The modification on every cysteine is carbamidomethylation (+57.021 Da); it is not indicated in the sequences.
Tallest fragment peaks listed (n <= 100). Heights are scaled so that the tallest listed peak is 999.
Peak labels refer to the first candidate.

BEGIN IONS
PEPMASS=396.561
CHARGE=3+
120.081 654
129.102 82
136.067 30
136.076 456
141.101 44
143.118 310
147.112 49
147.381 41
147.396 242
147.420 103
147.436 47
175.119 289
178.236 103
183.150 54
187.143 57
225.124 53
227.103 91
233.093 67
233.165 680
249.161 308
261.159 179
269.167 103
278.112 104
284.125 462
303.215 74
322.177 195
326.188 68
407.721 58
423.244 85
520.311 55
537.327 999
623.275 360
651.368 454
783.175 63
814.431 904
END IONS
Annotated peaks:
mz,ion
175.119,y(1) +R
303.215,y(2) +K
537.327,y(4) +PH
269.167,y(4) 2+
651.368,y(5) +N
326.188,y(5) 2+
814.431,y(6) +Y
407.721,y(6) 2+
261.159,b(2) +LF
423.244,y(3)-NH3
233.165,a(2)
278.112,internal YN
120.081,immonium F
136.076,immonium Y
Proposed sequence: LFIYNPHKR
P(correct): 0.99
Chemical formula: C57H86N16O12 | Backbone bonds with an ion: 6 of 8 | Measured neutral mass: 1186.661 Da | Residues the ladder does not order: L1-F2, P6-H7

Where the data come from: Species in the dataset: Spodoptera frugiperda and Trichoplusia ni. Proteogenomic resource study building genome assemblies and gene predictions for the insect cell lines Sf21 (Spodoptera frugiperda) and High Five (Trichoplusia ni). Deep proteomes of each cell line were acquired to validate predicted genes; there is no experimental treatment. The sample: strain: High Five; material: cells; extract: tryptic peptides, high pH reversed-phase prefractionated; method: MaxQuant Andromeda peak list, HCD FTMS. The proteins were cleaved with trypsin. Where isotope peaks gave a fragment's charge, it was converted to its singly charged m/z.